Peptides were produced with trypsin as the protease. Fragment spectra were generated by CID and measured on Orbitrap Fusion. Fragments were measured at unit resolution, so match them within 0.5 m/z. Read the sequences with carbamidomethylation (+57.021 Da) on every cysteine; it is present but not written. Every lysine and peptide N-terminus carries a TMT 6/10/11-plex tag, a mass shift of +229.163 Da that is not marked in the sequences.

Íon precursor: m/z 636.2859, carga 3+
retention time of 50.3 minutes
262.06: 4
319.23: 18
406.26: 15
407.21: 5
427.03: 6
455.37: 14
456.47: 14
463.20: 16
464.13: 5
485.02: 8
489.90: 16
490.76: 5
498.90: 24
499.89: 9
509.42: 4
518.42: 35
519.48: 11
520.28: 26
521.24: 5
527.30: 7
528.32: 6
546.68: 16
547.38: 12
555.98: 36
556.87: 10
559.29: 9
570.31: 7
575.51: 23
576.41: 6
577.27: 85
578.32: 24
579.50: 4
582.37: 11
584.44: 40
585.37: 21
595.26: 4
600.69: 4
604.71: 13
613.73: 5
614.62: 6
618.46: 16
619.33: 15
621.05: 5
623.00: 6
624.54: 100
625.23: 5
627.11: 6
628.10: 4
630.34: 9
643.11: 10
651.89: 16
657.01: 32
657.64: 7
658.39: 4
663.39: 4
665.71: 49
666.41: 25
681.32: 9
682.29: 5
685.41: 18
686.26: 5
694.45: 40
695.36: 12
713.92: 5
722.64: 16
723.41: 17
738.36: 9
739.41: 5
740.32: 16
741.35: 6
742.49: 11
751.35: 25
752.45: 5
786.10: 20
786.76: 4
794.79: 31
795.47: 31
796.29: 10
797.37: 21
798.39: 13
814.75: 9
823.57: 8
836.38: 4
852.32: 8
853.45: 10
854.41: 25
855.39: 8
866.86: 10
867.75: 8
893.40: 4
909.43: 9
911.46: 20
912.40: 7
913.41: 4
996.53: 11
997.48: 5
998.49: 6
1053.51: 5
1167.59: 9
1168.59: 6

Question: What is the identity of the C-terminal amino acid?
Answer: Residue: arginine (R).

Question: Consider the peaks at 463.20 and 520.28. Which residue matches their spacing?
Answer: Difference 57.08, in line with glycine (G) (residue mass 57.02).

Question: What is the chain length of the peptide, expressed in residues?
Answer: Its length is 21 residues.

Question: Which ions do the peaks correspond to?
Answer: {"319.23": "y3 +GSR", "406.26": "y4 +S", "463.20": "y5 +G", "520.28": "y6 +G", "577.27": "y7 +G", "740.32": "y8 +Y", "797.37": "y9 +G", "854.41": "y10 +G", "911.46": "y11 +G", "998.49": "y12 +S", "613.73": "y16++", "681.32": "b5", "738.36": "b6 +G", "909.43": "b9 +GGG", "996.53": "b10 +S", "498.90": "b10++", "1053.51": "b11 +G", "527.30": "b11++", "555.98": "b12++ +G", "1167.59": "b13 +G", "584.44": "b13++", "665.71": "b14++ +Y", "694.45": "b15++ +G", "751.35": "b17++ +GG", "794.79": "b18++ +S", "823.57": "b19++ +G", "866.86": "b20++ +S", "559.29": "y7-H2O", "836.38": "y10-H2O", "893.40": "y11-H2O", "663.39": "b5-H2O", "489.90": "b10-H2O++", "657.01": "b14-H2O++", "685.41": "b15-H2O++", "742.49": "b17-H2O++", "518.42": "b11-H2O++ or b4", "630.34": "p-H2O+++", "407.21": "y4 iso1", "464.13": "y5 iso1", "521.24": "y6 iso1", "578.32": "y7 iso1", "739.41": "b6 iso1", "741.35": "y8 iso1", "798.39": "y9 iso1", "855.39": "y10 iso1", "912.40": "y11 iso1", "997.48": "b10 iso1", "1168.59": "b13 iso1"}

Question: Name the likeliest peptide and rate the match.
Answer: SGGSYGGGGSGGGYGGGSGSR
Reliability: 99%

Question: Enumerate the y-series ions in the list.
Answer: y3, y4, y5, y6, y7, y8, y9, y10, y11, y12 and y16.

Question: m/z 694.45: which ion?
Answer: It is b15++ at m/z 694.45: the first 15 residues (SGGSYGGGGSGGGYG), charge 2+.

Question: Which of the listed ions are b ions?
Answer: b5, b6, b9, b10, b11, b12, b13, b14, b15, b17, b18, b19 and b20.

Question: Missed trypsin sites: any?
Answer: Count: 0.